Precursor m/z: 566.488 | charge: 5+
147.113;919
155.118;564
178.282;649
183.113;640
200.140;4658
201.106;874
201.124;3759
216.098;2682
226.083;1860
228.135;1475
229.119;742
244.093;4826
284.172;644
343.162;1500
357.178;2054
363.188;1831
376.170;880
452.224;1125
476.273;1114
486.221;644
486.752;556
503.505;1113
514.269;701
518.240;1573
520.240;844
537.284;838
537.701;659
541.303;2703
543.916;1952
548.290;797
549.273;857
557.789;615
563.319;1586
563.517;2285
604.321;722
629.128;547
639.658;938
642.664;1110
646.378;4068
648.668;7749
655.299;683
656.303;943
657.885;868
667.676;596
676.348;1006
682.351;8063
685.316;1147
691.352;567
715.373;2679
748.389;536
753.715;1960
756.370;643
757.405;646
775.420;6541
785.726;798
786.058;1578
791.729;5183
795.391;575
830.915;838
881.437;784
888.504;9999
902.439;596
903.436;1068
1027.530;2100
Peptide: NIDINDVTPNC(cam)RVALRNDSYTLHK
Confidence in the match: 0.90
Alternative assignments: none
Chemical formula: C119H194N38O40S | Calculated monoisotopic mass: 2827.4035 Da | Explained intensity: 32% | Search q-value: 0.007 | Residues whose order the peaks leave open: N1-I2, P9-V13, A14-L22
Peaks accounted for:
y1+: 147.113
a2+: 200.140
b2+: 228.135
y2+: 284.172
b3+: 343.162
y16+++: 648.668
y17+++: 682.351
b6+: 685.316
y18+++: 715.373
y19+++: 753.715
b13++: 756.370
y20+++: 791.729
Probable second peptide in the scan: NELEGLISEK, charge 2, m/z 566.30; its peaks: b2+ 244.093, b3+ 357.178, y3+ 363.188, y4+ 476.273, b4+ 486.221, y6+ 646.378, y7+ 775.420, y8+ 888.504

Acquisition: The study covers Homo sapiens and Mus musculus. For digestion, trypsin was used. Acquired on Orbitrap Fusion Lumos with HCD.